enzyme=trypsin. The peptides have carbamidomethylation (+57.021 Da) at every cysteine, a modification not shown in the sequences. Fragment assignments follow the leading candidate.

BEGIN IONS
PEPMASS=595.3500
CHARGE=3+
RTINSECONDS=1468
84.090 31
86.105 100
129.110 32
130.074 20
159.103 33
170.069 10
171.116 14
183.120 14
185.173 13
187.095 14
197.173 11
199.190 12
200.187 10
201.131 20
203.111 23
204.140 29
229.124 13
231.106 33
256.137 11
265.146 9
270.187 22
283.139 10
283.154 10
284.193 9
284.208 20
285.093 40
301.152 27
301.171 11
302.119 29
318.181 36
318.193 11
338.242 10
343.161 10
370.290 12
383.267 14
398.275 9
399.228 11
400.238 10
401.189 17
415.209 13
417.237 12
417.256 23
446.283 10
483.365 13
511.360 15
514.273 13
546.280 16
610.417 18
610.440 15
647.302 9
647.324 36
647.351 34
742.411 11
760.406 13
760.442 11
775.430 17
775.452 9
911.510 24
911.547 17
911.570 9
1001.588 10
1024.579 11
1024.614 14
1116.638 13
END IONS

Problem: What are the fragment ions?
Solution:
mz,ion
301.152,y3-NH3
318.181,y3
398.275,b4
483.365,a5
511.360,b5
546.280,y5
610.440,b6
647.324,y6
742.411,y7-H2O
760.406,y7
911.547,b8
1024.614,b9

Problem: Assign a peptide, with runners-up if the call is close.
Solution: KVGILVWDLITEVNGK, 99%

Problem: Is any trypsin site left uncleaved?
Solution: The peptide has 1, after K1.

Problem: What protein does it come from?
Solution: HtrA (htrA, A0A5P6A7K8, Helicobacter pylori), residues 311 to 326.